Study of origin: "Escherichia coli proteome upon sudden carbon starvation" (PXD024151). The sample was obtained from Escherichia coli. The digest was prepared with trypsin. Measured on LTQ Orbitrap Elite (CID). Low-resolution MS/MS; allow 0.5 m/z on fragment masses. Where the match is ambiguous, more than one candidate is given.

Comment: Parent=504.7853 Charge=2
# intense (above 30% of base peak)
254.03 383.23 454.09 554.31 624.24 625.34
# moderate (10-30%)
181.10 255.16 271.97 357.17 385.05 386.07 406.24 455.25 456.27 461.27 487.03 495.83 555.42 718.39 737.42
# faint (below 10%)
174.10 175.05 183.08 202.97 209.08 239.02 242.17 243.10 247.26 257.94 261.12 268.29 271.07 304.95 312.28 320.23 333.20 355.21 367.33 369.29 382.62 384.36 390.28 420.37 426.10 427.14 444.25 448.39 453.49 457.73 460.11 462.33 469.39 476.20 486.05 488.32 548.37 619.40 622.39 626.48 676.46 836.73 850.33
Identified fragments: 175.05: y1, 254.03: b3-H2O, 271.97: b3, 333.20: y3, 357.17: a4, 385.05: b4, 390.28: y4, 495.83: p-H2O(2+), 619.40: b6, 624.24: y6, 625.34: y6 13C, 676.46: b7, 737.42: y7
Proposed peptide: ATVLPHGTGR - 0.99
Modifications: none; Formula: C43H73N15O13; Monoisotopic mass: 1007.5512 Da; Precursor mass error: +4.8 ppm; Share of listed intensity explained: 36%; Cleavages seen: 5 of 9; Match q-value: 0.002; Taxon: Escherichia coli; Measured neutral mass: 1007.556 Da; Cleavage: one end was not made by the enzyme